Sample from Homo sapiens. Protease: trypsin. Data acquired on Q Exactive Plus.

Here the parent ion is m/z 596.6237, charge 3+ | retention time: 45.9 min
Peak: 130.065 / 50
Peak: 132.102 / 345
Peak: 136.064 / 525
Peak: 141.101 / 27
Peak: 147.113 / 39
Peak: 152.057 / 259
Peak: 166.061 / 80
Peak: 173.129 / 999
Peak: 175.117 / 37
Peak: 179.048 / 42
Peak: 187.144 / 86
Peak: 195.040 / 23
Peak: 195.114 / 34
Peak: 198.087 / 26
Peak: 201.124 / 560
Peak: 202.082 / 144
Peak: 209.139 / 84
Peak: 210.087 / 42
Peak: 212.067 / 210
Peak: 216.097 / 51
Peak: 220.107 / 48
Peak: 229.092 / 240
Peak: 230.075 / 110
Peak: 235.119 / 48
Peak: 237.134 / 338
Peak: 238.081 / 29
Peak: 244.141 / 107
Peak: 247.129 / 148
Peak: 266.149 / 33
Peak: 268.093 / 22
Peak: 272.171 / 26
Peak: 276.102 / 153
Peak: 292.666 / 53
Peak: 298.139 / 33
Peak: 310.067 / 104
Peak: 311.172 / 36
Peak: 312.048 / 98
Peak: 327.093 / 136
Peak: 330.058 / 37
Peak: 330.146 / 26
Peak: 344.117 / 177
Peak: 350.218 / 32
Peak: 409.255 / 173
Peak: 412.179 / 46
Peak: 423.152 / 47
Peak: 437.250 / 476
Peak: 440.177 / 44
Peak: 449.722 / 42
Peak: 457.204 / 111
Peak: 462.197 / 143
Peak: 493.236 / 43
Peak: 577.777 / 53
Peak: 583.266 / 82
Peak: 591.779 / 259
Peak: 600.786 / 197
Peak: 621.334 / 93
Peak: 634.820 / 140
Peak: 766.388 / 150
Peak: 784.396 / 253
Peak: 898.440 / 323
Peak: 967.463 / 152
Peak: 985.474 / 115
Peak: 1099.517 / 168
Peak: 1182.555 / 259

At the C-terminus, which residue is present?
Leucine or isoleucine [L/I].

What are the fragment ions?
y1	132.102
a2	173.129
NT-H2O internal	198.087
b2	201.124
NS internal	202.082
VH-CO internal	209.139
NT internal	216.097
NN internal	229.092
ND internal	230.075
HP internal	235.119
VH internal	237.134
y2	247.129
b6²⁺	311.172
IVH internal	350.218
a4	409.255
b4	437.250
b8²⁺	449.722
y4-H2O	457.204
PSYN internal	462.197
b9²⁺	493.236
b11-H2O²⁺	591.779
b11²⁺	600.786
b6	621.334
b7-H2O	766.388
b7	784.396
b8	898.440
b9-H2O	967.463
b9	985.474
b10	1099.517
b11-H2O	1182.555

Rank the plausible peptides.
SIVHPSYNSNTLNNDI (99%)

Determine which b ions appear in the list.
b2, b4, b6, b7, b8, b9, b10 and b11.